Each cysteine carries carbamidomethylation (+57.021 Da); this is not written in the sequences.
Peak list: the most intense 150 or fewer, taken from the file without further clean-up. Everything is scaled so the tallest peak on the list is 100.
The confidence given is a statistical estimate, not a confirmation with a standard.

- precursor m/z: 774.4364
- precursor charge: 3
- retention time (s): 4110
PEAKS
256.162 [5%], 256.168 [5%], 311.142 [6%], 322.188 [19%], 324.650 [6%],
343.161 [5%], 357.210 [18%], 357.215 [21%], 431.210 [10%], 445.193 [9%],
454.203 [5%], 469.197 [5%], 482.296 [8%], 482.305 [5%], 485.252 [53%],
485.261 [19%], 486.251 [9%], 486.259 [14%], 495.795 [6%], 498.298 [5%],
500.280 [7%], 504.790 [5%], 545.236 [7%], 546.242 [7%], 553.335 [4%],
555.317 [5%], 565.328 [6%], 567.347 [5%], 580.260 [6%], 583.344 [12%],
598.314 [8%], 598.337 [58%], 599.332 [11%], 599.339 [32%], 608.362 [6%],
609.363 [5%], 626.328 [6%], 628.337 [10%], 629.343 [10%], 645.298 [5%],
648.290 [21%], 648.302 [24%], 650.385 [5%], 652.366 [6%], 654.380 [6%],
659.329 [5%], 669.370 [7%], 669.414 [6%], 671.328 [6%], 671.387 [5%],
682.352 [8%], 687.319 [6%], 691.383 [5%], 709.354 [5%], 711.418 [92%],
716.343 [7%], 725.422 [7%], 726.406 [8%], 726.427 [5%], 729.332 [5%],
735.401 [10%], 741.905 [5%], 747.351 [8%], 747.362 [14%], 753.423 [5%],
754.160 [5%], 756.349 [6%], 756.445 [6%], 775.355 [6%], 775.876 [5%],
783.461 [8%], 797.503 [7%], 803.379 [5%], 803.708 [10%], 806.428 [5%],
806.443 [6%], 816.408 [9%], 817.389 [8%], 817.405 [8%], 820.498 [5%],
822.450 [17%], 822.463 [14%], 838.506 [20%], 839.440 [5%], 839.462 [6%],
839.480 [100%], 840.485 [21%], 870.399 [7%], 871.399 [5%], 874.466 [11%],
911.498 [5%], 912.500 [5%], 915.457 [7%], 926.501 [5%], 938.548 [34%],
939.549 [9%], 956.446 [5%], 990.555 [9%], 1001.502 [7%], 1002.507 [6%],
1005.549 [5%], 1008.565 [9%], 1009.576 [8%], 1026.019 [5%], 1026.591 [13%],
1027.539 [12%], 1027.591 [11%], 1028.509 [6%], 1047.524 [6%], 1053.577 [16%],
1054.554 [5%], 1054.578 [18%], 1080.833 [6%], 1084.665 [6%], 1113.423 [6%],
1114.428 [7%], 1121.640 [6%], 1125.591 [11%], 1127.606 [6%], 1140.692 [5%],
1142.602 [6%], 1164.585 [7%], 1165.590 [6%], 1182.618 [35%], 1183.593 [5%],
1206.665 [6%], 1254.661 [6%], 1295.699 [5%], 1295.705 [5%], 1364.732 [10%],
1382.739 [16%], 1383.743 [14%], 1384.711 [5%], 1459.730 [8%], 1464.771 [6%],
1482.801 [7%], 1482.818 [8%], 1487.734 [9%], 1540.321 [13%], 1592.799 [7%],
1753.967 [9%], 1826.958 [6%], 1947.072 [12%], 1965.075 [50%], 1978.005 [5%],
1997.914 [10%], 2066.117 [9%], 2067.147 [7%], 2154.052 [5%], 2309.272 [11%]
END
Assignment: ALATPITGLTSLEDVQILYFR
Match confidence: 0.99
PTMs: none | Molecular formula: C107H173N25O32 | Calculated mass: 2320.2678 Da | Matched intensity: 49% | Cleavages seen: 15 of 20 | Measured neutral mass: 2320.287 Da | Order not fixed by the main ion series: A1-A3, P5-I6, T7-G8, F20-R21
Fragment assignments:
| m/z | ion |
|---|---|
| 322.188 | y2 |
| 485.252 | y3 |
| 598.337 | y4 |
| 711.418 | y5 |
| 839.480 | y6 |
| 938.548 | y7 |
| 1053.577 | y8 |
| 1182.618 | y9 |
| 1295.705 | y10 |
| 1382.739 | y11 |
| 1965.075 | y17 |
| 2066.117 | y18 |
| 256.168 | b3 |
| 357.215 | b4 |
| 567.347 | b6 |
| 725.422 | b8 |
| 838.506 | b9 |
| 1026.591 | b11 |
| 1482.801 | b15 |
| 822.450 | y6-NH3 |
| 1364.732 | y11-H2O |
| 1947.072 | y17-H2O |
| 650.385 | b7-H2O |
| 820.498 | b9-H2O |
| 311.142 | internal YF |
| 343.161 | internal DVQ |
| 445.193 | internal SLED |
| 482.296 | internal PITGL |
| 583.344 | internal PITGLT |
| 486.251 | y3 M+1 |
| 486.259 | y3 M+1 |
| 599.339 | y4 M+1 |
| 726.427 | b8 M+1 |
| 840.485 | y6 M+1 |
| 939.549 | y7 M+1 |
| 1027.591 | b11 M+1 |
| 1054.578 | y8 M+1 |
| 1383.743 | y11 M+1 |

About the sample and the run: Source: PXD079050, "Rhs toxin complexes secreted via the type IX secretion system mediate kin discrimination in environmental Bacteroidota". The sample material stems from Chryseobacterium nematophagum. For digestion, trypsin was used. Analysis was carried out on timsTOF HT.